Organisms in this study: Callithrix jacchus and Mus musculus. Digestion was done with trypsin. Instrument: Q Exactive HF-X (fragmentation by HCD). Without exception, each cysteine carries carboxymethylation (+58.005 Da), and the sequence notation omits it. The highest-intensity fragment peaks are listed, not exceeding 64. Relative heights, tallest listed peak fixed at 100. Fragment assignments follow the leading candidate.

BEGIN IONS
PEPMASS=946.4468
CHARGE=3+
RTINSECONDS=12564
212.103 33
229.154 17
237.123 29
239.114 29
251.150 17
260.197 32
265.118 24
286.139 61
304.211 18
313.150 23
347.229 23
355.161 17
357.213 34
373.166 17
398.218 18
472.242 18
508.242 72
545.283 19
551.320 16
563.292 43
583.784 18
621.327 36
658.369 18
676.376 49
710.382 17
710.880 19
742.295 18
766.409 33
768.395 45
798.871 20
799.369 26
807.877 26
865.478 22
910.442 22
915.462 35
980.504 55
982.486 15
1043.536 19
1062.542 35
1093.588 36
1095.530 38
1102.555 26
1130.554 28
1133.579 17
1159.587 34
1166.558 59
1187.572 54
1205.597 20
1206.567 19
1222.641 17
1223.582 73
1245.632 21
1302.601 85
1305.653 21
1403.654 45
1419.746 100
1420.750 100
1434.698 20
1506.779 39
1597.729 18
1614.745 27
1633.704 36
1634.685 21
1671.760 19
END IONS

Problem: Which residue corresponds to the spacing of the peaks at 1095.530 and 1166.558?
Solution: Here the gap is 71.028, a match for alanine (A) with its residue mass of 71.037.

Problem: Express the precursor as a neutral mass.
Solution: It is 2836.319 Da, since (m/z − 1.00728) × 3 gives that value.

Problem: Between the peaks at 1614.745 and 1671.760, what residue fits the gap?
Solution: For a gap of 57.015, the match is glycine (G), with residue mass 57.021.

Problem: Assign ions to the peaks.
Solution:
y3 +TVK 347.229
y4 +C 508.242
y5 +I 621.327
y6 +F 768.395
y7 +F 915.462
y9 +SQ 1130.554
y10 +G 1187.572
y11 +N[+0.9840] 1302.601
y12 +T 1403.654
y14 +PN 1614.745
y14++ 807.877
y15 +G 1671.760
b2 +HT 239.114
b6 563.292
b7 +L 676.376
b9 +SM[+15.9949] 910.442
b11 +AN 1095.530
b12 +A 1166.558
b12++ 583.784
b13 +G 1223.582
y2-NH3 229.154
y14-NH3 1597.729
y14-H2O++ 798.871
y14-NH3++ 799.369
b6-H2O 545.283
b7-H2O 658.369
b12-CH4SO 1102.555
b13-CH4SO 1159.587
b13-NH3 1206.567
PN internal 212.103
PNT internal 313.150

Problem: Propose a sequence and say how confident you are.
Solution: HTGPGILSM[+15.9949]ANAGPNTN[+0.9840]GSQFFICTVK
Assignment confidence: very strong

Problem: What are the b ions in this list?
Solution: b2, b6, b7, b9, b11, b12 and b13.

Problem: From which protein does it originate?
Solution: Peptidyl-prolyl cis-trans isomerase (LOC100390881, A0A8I3WEB6, Callithrix jacchus), residues 92 to 118; it is shared, with other genes numbering 8.

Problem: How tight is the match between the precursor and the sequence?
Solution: Against the calculated m/z of 946.4459, the error is +0.9 ppm.

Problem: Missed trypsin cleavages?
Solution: No site was missed.